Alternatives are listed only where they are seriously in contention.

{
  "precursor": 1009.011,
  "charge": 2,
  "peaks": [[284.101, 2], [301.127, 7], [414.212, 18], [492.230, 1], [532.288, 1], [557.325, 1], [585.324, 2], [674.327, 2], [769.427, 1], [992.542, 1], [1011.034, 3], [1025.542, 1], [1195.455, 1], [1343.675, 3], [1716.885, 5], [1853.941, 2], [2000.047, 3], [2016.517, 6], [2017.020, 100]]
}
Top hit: YHLPYPEAIFEISYFK
Certainty: 90%
Formula: C101H137N19O25 | Monoisotopic mass: 2016.0033 Da | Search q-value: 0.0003 | Source protein: NAD-dependent protein deacetylase sirtuin-2 (Sirt2, Q8VDQ8) | Location: 110-125 | Taxon: Mus musculus | Neutral mass: 2016.007 Da | Order taken from the database: P4-Y5, P6-K16
Identified fragments:
ion	m/z
b3	414.212
b2	301.127
y14	1716.885
y11	1343.675
b5	674.327
y15	1853.941

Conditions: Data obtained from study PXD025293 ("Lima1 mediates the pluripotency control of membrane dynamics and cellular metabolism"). Sample species: Mus musculus. Sample conditions: treatment: proximity-dependent biotinylation of Lima1 interactors; extract: anti-biotin antibody enrichment of biotinylated peptides. Enzyme used for proteolysis: trypsin. Acquisition instrument: timsTOF Pro. Peaks come from MaxQuant's processed lists, in which most multiply charged fragments are given as 1+.